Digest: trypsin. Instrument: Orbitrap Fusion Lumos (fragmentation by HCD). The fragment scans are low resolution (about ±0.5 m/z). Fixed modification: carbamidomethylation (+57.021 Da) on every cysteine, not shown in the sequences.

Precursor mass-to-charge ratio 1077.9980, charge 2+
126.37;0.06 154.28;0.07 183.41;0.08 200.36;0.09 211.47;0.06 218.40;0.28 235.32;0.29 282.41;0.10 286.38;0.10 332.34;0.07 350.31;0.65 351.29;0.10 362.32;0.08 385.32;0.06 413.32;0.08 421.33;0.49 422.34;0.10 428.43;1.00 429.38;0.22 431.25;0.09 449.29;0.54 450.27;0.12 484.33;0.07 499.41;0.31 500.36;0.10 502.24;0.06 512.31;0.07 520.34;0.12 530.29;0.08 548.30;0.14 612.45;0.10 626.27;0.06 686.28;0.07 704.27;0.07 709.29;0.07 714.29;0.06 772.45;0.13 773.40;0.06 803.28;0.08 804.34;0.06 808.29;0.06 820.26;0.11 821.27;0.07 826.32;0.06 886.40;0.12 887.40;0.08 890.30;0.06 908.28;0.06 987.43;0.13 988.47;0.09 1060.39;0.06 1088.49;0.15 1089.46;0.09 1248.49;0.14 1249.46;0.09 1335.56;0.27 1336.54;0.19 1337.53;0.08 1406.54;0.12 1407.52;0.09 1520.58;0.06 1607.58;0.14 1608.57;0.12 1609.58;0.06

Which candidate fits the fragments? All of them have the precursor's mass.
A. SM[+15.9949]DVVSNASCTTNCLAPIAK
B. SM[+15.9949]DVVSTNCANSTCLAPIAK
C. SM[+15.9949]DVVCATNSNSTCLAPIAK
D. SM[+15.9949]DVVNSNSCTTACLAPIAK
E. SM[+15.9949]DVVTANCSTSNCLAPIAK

A, SM[+15.9949]DVVSNASCTTNCLAPIAK.

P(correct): 0.99
Assignments:
428.43 y4+
350.31 b3+
449.29 b4+
421.33 a4+
499.41 y5+
235.32 b2+
218.40 y2+
1335.56 y12+
429.38 y4+ M+1
1336.54 y12+ M+1
1088.49 y10+
1248.49 y11+
1607.58 y15+
548.30 b5+
772.45 y7+
987.43 y9+
1406.54 y13+
450.27 b4+ M+1
520.34 a5+
1608.57 y15+ M+1
886.40 y8+
820.26 b8+
500.36 y5+ M+1
612.45 y6+
351.29 b3+ M+1
1249.46 y11+ M+1
1089.46 y10+ M+1
431.25 b4-H2O+
1407.52 y13+ M+1
988.47 y9+ M+1
530.29 b5-H2O+
887.40 y8+ M+1
803.28 b8-NH3+
821.27 b8+ M+1
1520.58 y14+
890.30 b9-NH3+
773.40 y7+ M+1